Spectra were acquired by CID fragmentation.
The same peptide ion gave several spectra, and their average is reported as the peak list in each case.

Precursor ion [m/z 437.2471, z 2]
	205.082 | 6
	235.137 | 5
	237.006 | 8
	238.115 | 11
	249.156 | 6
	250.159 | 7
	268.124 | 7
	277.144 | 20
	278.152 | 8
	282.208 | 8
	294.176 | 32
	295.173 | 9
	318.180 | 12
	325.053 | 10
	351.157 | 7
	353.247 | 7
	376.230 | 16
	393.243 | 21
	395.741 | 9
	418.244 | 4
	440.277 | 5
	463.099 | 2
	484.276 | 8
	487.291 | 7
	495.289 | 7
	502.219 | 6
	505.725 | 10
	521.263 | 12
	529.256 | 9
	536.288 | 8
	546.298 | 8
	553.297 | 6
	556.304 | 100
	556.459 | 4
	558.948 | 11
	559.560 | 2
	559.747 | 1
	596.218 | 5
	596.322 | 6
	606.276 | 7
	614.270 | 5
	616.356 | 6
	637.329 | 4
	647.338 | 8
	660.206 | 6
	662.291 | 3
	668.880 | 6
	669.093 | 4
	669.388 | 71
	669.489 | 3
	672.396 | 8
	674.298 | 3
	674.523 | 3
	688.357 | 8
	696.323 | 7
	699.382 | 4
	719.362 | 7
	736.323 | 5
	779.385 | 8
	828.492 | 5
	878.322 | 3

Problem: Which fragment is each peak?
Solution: 294.18 -> y2 | 393.24 -> y3 | 556.30 -> y4 | 669.39 -> y5 | 318.18 -> b3

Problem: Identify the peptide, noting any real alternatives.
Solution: GFIYVFK - near certain, 98%

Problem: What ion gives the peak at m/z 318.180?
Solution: m/z 318.180 is identified as b3, representing the first 3 residues (GFI), charge 1+.

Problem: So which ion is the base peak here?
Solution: The peak at m/z 556.304 is y4: the last 4 residues (YVFK), charge 1+.